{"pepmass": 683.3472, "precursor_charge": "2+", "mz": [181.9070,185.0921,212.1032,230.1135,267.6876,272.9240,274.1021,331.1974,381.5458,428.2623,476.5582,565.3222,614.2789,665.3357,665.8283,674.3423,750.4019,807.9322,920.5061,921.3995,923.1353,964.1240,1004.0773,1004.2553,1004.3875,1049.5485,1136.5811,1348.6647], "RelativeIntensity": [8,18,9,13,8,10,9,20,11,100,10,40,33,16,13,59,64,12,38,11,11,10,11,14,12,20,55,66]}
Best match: QTSEGLGQHPVGR (prob. 99%)
Modified residues: none; Error: +0.1 ppm; Cleavages seen: 6 of 12; From protein: Ubiquitin fusion degradation protein 4 (UFD4, P33202); Taxon: Saccharomyces cerevisiae; Order taken from the database: Q1-T2, G5-L6, G7-Q8, P10-R13
Fragment matches:
ion	m/z
y4	428.2623
y5	565.3222
y7	750.4019
y9	920.5061
y10	1049.5485
y11	1136.5811
b2	230.1135
b2-18	212.1032
b9-17	921.3995
p-18^2+	674.3423
internal SEG	274.1021

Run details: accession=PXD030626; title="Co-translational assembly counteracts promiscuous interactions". The sample was obtained from Saccharomyces cerevisiae. The sample: material: affinity pull-down eluate. Cleaved with trypsin. Mass spectrometer used: Orbitrap Fusion Lumos. Processing: isotope clusters collapsed and converted to charge 1; other peaks left as measured.